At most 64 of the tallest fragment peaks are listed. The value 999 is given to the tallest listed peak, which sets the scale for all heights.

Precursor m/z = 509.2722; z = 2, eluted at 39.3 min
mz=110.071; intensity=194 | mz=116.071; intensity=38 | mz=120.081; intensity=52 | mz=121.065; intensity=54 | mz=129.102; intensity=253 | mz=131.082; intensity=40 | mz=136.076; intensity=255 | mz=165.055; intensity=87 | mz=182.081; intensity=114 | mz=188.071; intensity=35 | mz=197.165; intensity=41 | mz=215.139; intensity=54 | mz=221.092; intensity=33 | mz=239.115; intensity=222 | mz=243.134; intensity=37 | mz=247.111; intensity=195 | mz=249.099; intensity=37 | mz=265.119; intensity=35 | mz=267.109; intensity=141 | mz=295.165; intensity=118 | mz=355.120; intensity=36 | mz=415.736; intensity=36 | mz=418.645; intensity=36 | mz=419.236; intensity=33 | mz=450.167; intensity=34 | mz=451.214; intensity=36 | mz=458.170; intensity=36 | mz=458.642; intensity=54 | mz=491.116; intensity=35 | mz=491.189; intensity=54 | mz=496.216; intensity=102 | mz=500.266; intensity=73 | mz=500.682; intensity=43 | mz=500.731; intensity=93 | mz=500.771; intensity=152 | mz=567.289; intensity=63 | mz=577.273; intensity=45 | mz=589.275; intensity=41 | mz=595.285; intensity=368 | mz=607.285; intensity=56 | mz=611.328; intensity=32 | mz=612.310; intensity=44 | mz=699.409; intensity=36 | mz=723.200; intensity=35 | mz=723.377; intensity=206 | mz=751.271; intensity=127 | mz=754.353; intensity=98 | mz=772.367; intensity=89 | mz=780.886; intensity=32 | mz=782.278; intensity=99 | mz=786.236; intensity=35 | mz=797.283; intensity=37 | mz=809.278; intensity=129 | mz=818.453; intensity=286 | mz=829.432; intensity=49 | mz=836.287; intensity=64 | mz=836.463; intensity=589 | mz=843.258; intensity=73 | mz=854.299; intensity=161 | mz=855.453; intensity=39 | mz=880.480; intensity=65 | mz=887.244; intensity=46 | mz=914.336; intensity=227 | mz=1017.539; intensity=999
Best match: HETQVKLY
Certainty: 0.99
Modifications: none | Theoretical neutral mass: 1016.5291 Da | Explained intensity: 55% | From protein: Probable maltase-glucoamylase 2 (MGAM2, Q2M2H8) | Protein's organism: Homo sapiens | Measured neutral mass: 1016.530 Da | Order not shown by the fragments: T3-Q4
Annotated peaks: 110.071: immonium H, 136.076: immonium Y, 182.081: y1, 239.115: a2, 249.099: b2-H2O, 267.109: b2, 295.165: y2, 496.216: b4, 500.266: precursor-H2O²⁺, 567.289: a5, 577.273: b5-H2O, 595.285: b5, 723.377: b6, 818.453: b7-H2O, 836.463: b7, 880.480: y7, 1017.539: precursor

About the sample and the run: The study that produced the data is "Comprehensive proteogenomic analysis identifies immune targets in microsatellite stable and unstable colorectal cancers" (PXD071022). This one is from Homo sapiens. Sample details: material: primary tumor tissue (large intestine); clinical group: colorectal adenocarcinoma; extract: HLA class I peptides (W6/32 immunoprecipitation). Enzyme: none (no digestion step). MS/MS acquired on Orbitrap Ascend.